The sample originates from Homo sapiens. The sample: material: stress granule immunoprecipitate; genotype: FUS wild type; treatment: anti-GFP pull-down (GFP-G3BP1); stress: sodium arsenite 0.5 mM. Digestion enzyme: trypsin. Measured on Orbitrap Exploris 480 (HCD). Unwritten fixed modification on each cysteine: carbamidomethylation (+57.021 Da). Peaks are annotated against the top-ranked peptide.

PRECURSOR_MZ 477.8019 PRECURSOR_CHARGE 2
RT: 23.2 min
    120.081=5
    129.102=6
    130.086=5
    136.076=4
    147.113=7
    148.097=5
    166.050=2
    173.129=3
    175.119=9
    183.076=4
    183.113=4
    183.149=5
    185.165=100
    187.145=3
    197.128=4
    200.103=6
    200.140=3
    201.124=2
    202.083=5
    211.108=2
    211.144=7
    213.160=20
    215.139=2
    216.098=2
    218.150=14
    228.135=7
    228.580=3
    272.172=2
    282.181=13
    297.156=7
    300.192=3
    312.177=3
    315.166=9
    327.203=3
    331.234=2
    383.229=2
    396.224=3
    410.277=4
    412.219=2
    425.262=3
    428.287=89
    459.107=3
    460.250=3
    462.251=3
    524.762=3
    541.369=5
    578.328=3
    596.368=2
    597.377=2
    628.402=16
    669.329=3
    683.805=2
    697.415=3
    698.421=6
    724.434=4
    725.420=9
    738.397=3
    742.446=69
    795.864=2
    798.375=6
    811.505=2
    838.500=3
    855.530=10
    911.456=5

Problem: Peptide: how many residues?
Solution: Its length is 9 residues.

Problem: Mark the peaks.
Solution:
147.11 y1
218.15 y2
331.23 y3
428.29 y4
541.37 y5
628.40 y6
742.45 y7
855.53 y8
213.16 b2
327.20 b3
129.10 y1-H2O
130.09 y1-NH3
200.14 y2-H2O
201.12 y2-NH3
410.28 y4-H2O
724.43 y7-H2O
725.42 y7-NH3
838.50 y8-NH3
396.22 b4-H2O
185.17 a2
183.15 int. IP-CO
202.08 int. NS
211.14 int. IP
228.14 int. IN
282.18 int. PLA
297.16 int. INS-H2O
315.17 int. INS
412.22 int. NSIP

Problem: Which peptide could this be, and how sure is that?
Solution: VINSIPLAK (confident)
Another precursor seems to contribute: AQVQLDSDHLEEDIHR, charge 4, m/z 476.98; its peaks: y1 175.12, b2 200.10, y2 312.18, y3 425.26, y5 669.33, y6 798.38, y7 911.46